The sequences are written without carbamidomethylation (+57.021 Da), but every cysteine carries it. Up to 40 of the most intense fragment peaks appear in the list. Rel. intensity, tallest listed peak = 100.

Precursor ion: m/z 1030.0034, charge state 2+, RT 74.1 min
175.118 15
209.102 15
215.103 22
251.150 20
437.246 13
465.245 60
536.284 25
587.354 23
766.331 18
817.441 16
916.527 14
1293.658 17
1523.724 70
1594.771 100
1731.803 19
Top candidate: DVLHADDFTEVETPTLTR (almost certain, 99%)
Modified residues: none
Explained intensity: 97%
Bond coverage: 9 of 17
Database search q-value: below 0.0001
Protein match: Aspartate--tRNA ligase (aspS, A0ACD4B8C9)
Location: 152-169
Observed mass: 2057.992 Da
Order not fixed by the main ion series: D1-V2, F8-E10, E12-T13, P14-T17
Peaks accounted for:
175.12: y1
209.10: int. HA
215.10: b2
251.15: int. LH
465.25: b4
536.28: b5
587.35: y5
766.33: b7
817.44: y7
916.53: y8
1293.66: y11
1523.72: y13
1594.77: y14
1731.80: y15

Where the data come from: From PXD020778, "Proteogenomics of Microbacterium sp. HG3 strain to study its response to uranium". The specimen is from Microbacterium sp. The sample: strain: HG3. The proteins were cleaved with trypsin. Acquisition instrument: Q Exactive HF.